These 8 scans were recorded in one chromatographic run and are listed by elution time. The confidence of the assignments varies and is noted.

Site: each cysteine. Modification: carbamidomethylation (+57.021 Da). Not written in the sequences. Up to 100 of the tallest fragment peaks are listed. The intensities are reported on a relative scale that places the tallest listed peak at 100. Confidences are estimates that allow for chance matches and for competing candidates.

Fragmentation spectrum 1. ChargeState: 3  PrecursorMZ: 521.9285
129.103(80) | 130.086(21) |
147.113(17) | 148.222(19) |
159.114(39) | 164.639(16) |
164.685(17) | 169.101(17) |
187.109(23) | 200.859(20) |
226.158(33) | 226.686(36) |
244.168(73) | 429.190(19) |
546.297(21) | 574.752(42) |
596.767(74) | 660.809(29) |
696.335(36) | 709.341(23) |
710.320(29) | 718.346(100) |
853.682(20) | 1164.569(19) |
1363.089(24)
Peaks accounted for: y14++ 718.346; y1-H2O+ 129.103; y2+ 244.168; b2+ 226.158; b13++ 660.809; b14++ 709.341; y1-NH3+ 130.086; y1+ 147.113
Call: KPALVSTVEGGQDPK with a calcium ion in place of two protons (+37.947 Da); the site is not settled
Confidence: tentative, 40%
Alternative assignments: TDSEKPFRGSQSPK (speculative, 10%); something else (tentative, 50%)

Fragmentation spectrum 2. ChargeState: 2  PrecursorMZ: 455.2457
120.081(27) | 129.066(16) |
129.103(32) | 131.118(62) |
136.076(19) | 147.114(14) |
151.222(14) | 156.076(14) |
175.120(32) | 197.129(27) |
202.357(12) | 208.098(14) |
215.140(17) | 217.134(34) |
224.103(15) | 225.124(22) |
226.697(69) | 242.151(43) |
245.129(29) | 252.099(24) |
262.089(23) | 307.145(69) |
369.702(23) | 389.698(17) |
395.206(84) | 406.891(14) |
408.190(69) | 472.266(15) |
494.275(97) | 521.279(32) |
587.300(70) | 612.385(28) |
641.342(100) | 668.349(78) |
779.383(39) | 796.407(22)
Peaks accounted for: y5+ 668.349; y2+ 307.145; y3+ 408.190; b2+ 242.151; y6-NH3+ 779.383; y4+ 521.279; y1-H2O+ 129.103; imm. F 120.081; b2-NH3+ 225.124; y6+ 796.407; y6-H2O++ 389.698; y1+ 147.114
Call: LQFLTCK
Confidence: firm, 99%
Elemental formula: C41H68N10O11S; Backbone bonds with an ion: 6 of 6

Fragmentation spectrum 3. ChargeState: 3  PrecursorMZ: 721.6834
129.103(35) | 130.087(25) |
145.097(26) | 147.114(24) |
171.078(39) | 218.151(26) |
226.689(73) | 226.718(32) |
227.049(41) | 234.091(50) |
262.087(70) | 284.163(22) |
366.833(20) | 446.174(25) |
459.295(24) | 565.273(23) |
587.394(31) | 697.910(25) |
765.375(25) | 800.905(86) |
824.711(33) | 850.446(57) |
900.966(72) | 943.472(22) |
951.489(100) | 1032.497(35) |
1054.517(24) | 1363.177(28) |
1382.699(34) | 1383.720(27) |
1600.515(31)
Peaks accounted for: y18++ 951.489; y15++ 800.905; y17++ 900.966; b2+ 262.087; y16++ 850.446; a2+ 234.091; y1-H2O+ 129.103; y13+ 1382.699; y6+ 587.394; y2+ 218.151; b4-H2O+ 446.174; y1-NH3+ 130.087; y10+ 1054.517; y5+ 459.295; y1+ 147.114
Call: TCTTVAFTQVNSEDKGALAK with a sodium ion in place of a proton (+21.982 Da); the site is not settled
Confidence: good, 90%

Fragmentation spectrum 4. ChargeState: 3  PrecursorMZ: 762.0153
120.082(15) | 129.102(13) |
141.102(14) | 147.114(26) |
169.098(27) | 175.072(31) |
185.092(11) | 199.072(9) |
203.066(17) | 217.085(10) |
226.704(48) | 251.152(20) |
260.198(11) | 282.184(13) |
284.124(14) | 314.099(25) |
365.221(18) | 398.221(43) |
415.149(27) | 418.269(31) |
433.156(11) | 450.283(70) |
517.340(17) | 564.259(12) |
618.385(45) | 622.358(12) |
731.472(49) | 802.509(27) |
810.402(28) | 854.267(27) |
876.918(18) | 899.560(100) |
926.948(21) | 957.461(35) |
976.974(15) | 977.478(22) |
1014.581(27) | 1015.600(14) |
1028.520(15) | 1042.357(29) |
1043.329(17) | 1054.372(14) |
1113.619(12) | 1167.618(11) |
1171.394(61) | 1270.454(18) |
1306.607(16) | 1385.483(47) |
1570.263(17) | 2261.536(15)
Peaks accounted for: y9+ 899.560; y9++ 450.283; b10+ 1171.394; y7+ 731.472; b12+ 1385.483; y6+ 618.385; a2+ 175.072; y4+ 418.269; b9+ 1042.357; int(PA) 169.098; b4-H2O+ 415.149; y8+ 802.509; y10+ 1014.581; y1+ 147.114; b3-H2O+ 314.099; y18++ isotope 977.478; b11+ 1270.454; y16++ 876.918; b2+ 203.066; y5+ 517.340; y18++ 976.974; int(DPA) 284.124; int(PA-CO) 141.102; y1-H2O+ 129.102; int(PAL) 282.184; b4+ 433.156; y2+ 260.198; int(SE) 217.085; int(SE-H2O) 199.072
Call: DSETVDEDEEVDPALTVGTIK and a sodium ion in place of a proton (+21.982 Da), position not fixed by the fragments
Confidence: good, 90%

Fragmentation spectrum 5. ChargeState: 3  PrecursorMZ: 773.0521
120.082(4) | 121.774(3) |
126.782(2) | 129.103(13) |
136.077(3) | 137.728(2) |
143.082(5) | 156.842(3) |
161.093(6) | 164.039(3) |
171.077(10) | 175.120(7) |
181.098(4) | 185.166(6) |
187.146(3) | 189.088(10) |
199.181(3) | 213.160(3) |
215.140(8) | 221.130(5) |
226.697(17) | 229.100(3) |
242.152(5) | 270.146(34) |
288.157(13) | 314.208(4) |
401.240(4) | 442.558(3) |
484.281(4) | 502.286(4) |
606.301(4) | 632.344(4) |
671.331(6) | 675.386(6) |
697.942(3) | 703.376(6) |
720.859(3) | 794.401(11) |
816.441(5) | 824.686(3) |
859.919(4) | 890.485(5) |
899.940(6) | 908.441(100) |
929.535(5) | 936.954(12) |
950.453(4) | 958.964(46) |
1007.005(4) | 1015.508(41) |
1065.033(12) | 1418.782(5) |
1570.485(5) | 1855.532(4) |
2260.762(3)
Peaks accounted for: y16++ 908.441; y17++ 958.964; y18++ 1015.508; b3-H2O+ 270.146; b3+ 288.157; y19++ 1065.033; y14++ 794.401; b2+ 189.088; b2-H2O+ 171.077; int(LT) 215.140; y1+ 175.120; a2+ 161.093; y6+ 675.386; int(VL-CO) 185.166; y16-NH3++ 899.940; y12++ 671.331; y8+ 890.485; int(LQ) 242.152; y15++ 859.919; int(TVL) 314.208; y18-NH3++ 1007.005; b4+ 401.240; b5-H2O+ 484.281; b5+ 502.286; imm. F 120.082; y17-NH3++ 950.453; y13++ 720.859; int(PM) 229.100; int(VL) 213.160; int(LT-CO) 187.146
Call: STVLTPMFVETQASQGTLQTR with a sodium ion in place of a proton (+21.982 Da) (unlocalised)
Confidence: good, 90%

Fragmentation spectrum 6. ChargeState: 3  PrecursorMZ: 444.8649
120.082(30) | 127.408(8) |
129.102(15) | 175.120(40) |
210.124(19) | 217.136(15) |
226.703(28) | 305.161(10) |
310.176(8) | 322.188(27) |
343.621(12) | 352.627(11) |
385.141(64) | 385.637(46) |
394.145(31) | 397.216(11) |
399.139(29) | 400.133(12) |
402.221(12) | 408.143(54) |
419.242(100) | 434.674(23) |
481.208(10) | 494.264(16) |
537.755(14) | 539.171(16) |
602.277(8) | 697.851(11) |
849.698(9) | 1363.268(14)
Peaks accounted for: y3+ 419.242; y1+ 175.120; imm. F 120.082; y2+ 322.188; y3++ 210.124; b4+ 539.171; y8++ 537.755; y3-NH3+ 402.221; y2-NH3+ 305.161; y7++ 481.208; y9++ 602.277
Call: EELEFEVPFR with a calcium ion in place of two protons (+37.947 Da); the site is not settled
Confidence: good, 90%

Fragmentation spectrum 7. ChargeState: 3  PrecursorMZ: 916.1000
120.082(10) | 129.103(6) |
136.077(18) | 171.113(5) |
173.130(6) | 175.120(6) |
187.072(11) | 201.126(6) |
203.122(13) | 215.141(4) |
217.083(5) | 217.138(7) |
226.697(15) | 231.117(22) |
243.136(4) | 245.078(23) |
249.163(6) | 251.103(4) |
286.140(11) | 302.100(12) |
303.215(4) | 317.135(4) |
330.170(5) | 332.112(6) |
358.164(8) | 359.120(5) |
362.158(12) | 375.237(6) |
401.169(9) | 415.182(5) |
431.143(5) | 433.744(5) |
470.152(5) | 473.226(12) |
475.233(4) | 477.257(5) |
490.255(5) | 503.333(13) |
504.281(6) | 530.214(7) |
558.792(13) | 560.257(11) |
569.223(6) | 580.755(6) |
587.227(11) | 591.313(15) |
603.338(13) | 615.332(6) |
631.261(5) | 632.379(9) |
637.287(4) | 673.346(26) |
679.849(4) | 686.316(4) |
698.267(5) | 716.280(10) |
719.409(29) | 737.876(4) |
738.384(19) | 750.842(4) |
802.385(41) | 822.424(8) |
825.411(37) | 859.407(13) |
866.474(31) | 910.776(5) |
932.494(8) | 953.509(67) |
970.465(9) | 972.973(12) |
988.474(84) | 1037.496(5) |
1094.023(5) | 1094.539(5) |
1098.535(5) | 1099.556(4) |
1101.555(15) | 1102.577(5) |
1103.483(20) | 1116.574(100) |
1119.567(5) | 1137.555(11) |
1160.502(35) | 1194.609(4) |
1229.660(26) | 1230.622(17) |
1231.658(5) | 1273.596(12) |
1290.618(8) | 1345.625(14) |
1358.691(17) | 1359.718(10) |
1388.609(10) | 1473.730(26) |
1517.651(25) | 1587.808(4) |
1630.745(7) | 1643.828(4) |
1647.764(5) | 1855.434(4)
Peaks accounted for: y9+ 1116.574; y8+ 953.509; b7+ 802.385; b11+ 1160.502; y7+ 866.474; y6+ 719.409; y10+ 1229.660; y12+ 1473.730; b6+ 673.346; b14+ 1517.651; int(ED) 245.078; b2+ 231.117; b10+ 1103.483; b7-CH4SO+ 738.384; imm. Y 136.077; y11+ 1358.691; a2+ 203.122; y4+ 503.333; b8+ 859.407; y9++ 558.792; int(GED) 302.100; y17++ 972.973; b4-H2O+ 473.226; b12+ 1273.596; b5+ 560.257; int(DGL) 286.140; int(EG) 187.072; imm. F 120.082; b13+ 1388.609; int(DGLD) 401.169; y5+ 632.379; int(LDE) 358.164; y14++ 822.424; b15+ 1630.745; y10++ 615.332; int(SL-CO) 173.130; y1-H2O+ 129.103; int(SL) 201.126; int(GEDG) 359.120; y18++ 1037.496; int(SE) 217.083; int(GL) 171.113; y8++ 477.257; int(EGED) 431.143; int(ESL) 330.170; y7++ 433.744; int(EDGL) 415.182; y19++ 1094.023; int(LE-CO) 215.141; int(LE) 243.136; y14+ 1643.828; y9-NH3+ 1099.556; y2+ 303.215; y11++ 679.849; int(YS) 251.103
Call: MVM(ox)IS(-h2o)LEGEDGLDEIYSFSESLRK
Confidence: tentative, 55%
Alternative assignments: something else (tentative, 45%)

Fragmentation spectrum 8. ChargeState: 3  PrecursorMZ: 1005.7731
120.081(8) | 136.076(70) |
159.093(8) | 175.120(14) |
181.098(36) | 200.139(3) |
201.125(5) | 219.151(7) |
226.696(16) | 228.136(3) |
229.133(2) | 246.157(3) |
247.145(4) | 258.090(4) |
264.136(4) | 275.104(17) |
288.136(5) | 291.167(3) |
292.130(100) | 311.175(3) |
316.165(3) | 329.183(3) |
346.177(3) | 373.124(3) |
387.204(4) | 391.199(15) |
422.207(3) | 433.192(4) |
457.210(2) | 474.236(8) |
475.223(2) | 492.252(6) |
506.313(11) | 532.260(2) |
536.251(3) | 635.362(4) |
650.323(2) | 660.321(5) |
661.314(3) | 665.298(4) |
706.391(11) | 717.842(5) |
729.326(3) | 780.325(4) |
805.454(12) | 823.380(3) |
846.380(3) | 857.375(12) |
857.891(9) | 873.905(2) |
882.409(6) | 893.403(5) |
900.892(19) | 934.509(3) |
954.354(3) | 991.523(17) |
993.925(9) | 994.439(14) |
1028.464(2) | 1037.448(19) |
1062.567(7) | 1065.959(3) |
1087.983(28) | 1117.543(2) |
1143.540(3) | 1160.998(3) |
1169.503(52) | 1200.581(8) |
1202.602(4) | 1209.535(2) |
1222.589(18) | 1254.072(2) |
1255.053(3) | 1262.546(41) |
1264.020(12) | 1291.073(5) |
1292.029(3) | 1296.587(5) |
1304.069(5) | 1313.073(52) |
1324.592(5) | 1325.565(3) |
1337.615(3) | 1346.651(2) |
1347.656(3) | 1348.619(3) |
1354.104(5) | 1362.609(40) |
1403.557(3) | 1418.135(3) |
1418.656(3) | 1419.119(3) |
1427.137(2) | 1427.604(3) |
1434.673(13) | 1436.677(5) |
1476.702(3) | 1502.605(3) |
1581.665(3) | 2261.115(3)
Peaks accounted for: no ion series assigned
Call: none found

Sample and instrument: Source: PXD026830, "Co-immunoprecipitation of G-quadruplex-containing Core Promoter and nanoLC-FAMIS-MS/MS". The origin of the sample is Homo sapiens. The study asks how G-quadruplex structures in core promoter DNA influence transcription by identifying nuclear proteins that bind a biotin-labeled G4-forming core promoter DNA. Pull-downs with HEK293T nuclear extract were done with or without the G4-stabilizing ligand TMPyP4 (20 µM). The sample: strain: HEK293T; material: nuclear extract; extract: pull-down with biotinylated G4-containing core promoter DNA; treatment: vehicle (DMSO). The protein sample was treated with trypsin for digestion. Recorded with HCD fragmentation (instrument: Orbitrap Exploris 480).